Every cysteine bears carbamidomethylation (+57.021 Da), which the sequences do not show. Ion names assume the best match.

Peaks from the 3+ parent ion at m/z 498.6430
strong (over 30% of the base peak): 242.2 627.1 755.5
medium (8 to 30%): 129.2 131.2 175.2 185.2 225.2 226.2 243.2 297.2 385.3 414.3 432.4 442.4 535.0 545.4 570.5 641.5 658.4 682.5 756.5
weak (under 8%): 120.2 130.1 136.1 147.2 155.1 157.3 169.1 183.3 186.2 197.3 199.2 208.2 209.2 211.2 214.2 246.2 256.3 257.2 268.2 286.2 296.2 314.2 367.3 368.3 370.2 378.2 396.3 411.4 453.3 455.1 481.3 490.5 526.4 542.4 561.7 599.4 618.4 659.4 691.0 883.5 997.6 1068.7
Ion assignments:
  175.2 y1 +R
  246.2 y2 +A
  432.4 y4 +SV
  545.4 y5 +L
  658.4 y6 +L
  755.5 y7 +P
  883.5 y8 +K
  442.4 y8++
  997.6 y9 +N
  1068.7 y10 +A
  535.0 y10++
  570.5 y11++ +A
  627.1 y12++ +I
  691.0 y13++ +Q
  242.2 b2 +LQ
  370.2 b7++
  414.3 y4-H2O
  641.5 y6-NH3
  225.2 b2-NH3
  214.2 a2
  659.4 y6 isotope
  756.5 y7 isotope
Match: LQIAANKPLLSVAR, 0.99
Modifications: none; Theoretical neutral mass: 1492.9089 Da; Explained intensity: 54%; Bonds covered: 12 of 13; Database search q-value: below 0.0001; Precursor neutral mass: 1492.907 Da; Residues whose order the peaks leave open: S11-V12

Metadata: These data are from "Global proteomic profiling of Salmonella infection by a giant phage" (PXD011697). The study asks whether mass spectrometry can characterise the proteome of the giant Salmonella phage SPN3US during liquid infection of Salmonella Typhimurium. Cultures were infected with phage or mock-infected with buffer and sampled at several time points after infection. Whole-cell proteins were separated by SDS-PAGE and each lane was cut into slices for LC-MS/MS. Experimental condition: organism: Salmonella enterica serovar Typhimurium; material: cells; medium: M9CA medium with glucose. Cleavage enzyme: trypsin. The spectra were recorded on Orbitrap Fusion Lumos. MS2 resolution: low (0.5 m/z tolerance).